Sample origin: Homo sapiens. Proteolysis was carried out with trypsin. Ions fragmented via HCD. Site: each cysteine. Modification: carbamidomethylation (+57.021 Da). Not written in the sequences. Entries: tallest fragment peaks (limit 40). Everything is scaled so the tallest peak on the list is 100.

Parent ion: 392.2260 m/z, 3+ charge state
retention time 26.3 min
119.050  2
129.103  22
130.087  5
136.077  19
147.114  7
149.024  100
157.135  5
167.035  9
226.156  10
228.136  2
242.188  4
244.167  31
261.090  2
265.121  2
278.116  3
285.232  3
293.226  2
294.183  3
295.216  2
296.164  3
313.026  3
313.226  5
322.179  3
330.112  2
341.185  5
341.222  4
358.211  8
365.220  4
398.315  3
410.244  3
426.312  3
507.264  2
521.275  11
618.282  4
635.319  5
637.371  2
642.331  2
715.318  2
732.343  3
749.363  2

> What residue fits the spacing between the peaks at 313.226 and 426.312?
Measured gap 113.086 versus residue mass 113.084: a match to leucine or isoleucine (L/I).

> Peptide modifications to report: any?
None.

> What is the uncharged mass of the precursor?
1173.656 Da [(m/z − 1.00728) × 3].

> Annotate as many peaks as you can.
y1 +K 147.114; y2 +P 244.167; y3 +N 358.211; y4 +Y 521.275; y5 +N 635.319; y6 +N 749.363; b2 +LK 242.188; b3 +A 313.226; b4 +I 426.312; y1-H2O 129.103; y1-NH3 130.087; y2-H2O 226.156; y3-NH3 341.185; y6-NH3 732.343; b3-H2O 295.216; b6-NH3 637.371; a3 285.232; a4 398.315; imm Y 136.077

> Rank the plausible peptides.
LKAINNYNPK
Certainty: firm, 99%

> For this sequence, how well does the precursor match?
Calc. m/z 392.2241, error +4.7 ppm.